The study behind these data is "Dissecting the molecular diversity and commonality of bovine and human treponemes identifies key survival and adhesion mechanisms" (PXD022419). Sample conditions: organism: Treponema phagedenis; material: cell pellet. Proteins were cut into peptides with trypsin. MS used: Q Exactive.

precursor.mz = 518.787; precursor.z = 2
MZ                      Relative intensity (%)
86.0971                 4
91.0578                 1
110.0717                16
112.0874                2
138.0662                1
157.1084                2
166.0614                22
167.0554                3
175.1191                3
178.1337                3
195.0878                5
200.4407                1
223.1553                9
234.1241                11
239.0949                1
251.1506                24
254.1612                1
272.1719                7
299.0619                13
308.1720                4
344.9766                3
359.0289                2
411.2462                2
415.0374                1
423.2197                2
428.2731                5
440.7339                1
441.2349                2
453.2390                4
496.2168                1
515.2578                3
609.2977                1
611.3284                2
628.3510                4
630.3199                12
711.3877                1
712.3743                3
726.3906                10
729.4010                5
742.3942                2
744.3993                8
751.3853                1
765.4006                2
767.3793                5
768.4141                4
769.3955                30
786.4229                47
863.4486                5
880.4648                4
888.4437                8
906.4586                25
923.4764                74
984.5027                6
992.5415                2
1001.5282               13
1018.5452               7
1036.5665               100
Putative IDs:
#1 IHGTAERPR - 0.99
Chemical formula: C43H73N17O13; Matched intensity: 72%; Backbone bonds with an ion: 7 of 8; From protein: Large ribosomal subunit protein uL18 (rplR, A0A0B7H2R4); Neutral mass: 1035.559 Da
Peaks accounted for:
86.0971 immonium L/I
110.0717 immonium H
112.0874 immonium R-NH3
157.1084 y1-H2O
175.1191 y1
195.0878 internal-HG
223.1553 a2
251.1506 b2
254.1612 y2-H2O
272.1719 y2
308.1720 b3
411.2462 y3-NH3
423.2197 b8-NH3 2+
428.2731 y3
453.2390 y8-H2O 2+
609.2977 b6
611.3284 y5-NH3
628.3510 y5
711.3877 y6-H2O
712.3743 y6-NH3
729.4010 y6
765.4006 b7
768.4141 y7-H2O
769.3955 y7-NH3
786.4229 y7
906.4586 y8-NH3
923.4764 y8
1036.5665 parent